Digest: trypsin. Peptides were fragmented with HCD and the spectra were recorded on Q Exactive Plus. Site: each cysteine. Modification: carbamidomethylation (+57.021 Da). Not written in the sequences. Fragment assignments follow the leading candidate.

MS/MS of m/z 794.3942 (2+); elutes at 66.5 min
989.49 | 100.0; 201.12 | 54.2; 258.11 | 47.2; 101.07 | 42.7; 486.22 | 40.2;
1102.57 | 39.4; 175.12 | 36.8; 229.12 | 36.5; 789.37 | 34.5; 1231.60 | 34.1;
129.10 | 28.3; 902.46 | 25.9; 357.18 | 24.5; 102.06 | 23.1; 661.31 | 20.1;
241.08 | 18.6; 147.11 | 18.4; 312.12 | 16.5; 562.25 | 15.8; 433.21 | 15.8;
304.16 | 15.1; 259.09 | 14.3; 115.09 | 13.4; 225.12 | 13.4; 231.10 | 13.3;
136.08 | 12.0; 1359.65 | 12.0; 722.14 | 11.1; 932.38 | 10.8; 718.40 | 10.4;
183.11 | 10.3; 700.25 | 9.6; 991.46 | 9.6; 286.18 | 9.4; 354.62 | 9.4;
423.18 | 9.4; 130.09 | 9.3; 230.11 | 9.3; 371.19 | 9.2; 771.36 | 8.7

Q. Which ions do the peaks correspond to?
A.
immonium Q	101.07
immonium E	102.06
y1	175.12
a2	201.12
b2	229.12
int(QE-CO)	230.11
int(EE-CO)	231.10
int(EE-H2O)	241.08
int(QE)	258.11
int(EE)	259.09
y2	304.16
b3	357.18
int(LQE)	371.19
y3	433.21
b4	486.22
y4	562.25
y5	661.31
y6-H2O	771.36
y6	789.37
y7	902.46
y8	989.49
y9	1102.57
y10	1231.60

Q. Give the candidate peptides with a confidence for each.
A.
* DLQELSIQVEEER (confident)